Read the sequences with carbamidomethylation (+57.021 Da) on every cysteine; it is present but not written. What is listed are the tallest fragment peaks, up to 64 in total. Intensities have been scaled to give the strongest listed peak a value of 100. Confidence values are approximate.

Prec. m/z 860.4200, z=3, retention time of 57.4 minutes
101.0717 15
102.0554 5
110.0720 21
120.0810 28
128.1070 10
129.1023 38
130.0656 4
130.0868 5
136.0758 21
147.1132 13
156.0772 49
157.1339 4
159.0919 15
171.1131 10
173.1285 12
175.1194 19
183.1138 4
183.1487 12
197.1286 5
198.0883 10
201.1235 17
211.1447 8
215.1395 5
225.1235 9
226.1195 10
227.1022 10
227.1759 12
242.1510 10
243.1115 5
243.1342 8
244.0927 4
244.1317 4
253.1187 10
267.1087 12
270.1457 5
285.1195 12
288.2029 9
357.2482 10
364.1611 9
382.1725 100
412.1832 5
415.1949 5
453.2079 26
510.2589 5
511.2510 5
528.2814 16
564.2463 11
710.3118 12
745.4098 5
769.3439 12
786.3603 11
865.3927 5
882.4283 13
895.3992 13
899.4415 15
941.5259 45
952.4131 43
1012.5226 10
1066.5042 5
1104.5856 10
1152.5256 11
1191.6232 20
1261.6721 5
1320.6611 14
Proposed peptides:
* LSNNVEELLQSSLSLGGQEQAPEH, probability 0.90
Elemental formula: C108H175N31O42
Monoisotopic mass: 2578.2511 Da
Mass error: -5.0 ppm
Explained intensity: 60%
Protein match: Acrosin-binding protein (ACRBP, Q8NEB7)
Organism: Homo sapiens
Observed mass: 2578.238 Da
Order not shown by the fragments: L1-S2, N3-V5, Q10-L13, S14-L15, G17-Q18, E19-Q20
Explained peaks: 101.0717 [Q immonium], 102.0554 [E immonium], 110.0720 [H immonium], 156.0772 [y1], 171.1131 [LG internal], 173.1285 [a2], 183.1138 [b2-18], 201.1235 [b2], 215.1395 [EL-28 internal], 225.1235 [EL-18 internal], 227.1022 [PE internal], 227.1759 [LL internal], 242.1510 [LQ internal], 243.1342 [EL internal], 267.1087 [y2-18], 285.1195 [y2], 364.1611 [y3-18], 382.1725 [y3], 412.1832 [b4-17], 415.1949 [SNNV internal], 453.2079 [y4], 510.2589 [b5-18], 511.2510 [b5-17], 528.2814 [b5], 564.2463 [y5-17], 710.3118 [y6], 769.3439 [b7-17], 786.3603 [b7], 882.4283 [b8-17], 895.3992 [y8], 899.4415 [b8], 952.4131 [y9], 1012.5226 [b9], 1152.5256 [y11]

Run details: The sample was prepared from Homo sapiens. Conditions of this sample: material: ejaculated spermatozoa. The technique used to fragment the peptides was HCD.